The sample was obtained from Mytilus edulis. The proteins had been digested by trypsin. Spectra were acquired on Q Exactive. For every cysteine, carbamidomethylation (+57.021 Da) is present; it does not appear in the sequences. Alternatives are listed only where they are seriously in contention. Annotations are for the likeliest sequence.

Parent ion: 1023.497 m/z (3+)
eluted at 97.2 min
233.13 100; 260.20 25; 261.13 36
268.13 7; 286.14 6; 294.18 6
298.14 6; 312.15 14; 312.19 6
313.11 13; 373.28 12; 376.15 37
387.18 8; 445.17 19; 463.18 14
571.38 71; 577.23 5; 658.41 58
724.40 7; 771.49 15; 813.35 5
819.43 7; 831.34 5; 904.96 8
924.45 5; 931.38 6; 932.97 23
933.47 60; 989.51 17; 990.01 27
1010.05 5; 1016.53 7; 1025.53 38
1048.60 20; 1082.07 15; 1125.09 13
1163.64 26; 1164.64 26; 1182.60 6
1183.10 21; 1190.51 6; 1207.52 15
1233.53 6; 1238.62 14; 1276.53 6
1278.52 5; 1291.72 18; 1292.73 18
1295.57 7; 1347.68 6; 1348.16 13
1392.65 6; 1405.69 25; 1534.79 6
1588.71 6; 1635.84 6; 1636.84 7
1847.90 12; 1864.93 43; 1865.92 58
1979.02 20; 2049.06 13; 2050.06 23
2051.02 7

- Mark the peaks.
  233.13 a2
260.20 y2
261.13 b2
268.13 int SPT-H2O
286.14 int SPT
312.15 b3-CH4SO
373.28 y3
376.15 b3
387.18 int DSIA
445.17 int DSNQ
463.18 b4
571.38 y5
577.23 b5
658.41 y6
771.49 y7
924.45 y17-NH3²⁺
932.97 y17²⁺
989.51 y18²⁺
990.01 y18²⁺ isotope
1016.53 y19-NH3²⁺
1048.60 y9
1125.09 y21²⁺
1163.64 y10
1164.64 y10 isotope
1182.60 y22²⁺
1291.72 y11
1292.73 y11 isotope
1534.79 y13
1635.84 y14
1636.84 y14 isotope
1847.90 y17-NH3
1864.93 y17
1865.92 y17 isotope
2049.06 y19
2050.06 y19 isotope

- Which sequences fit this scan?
  M(ox)IDSNQDSIAIGGDTNEKDNYISPTILK, probability 0.99

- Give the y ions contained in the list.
  y2, y3, y5, y6, y7, y9, y10, y11, y13, y14, y17, y18, y19, y21 and y22.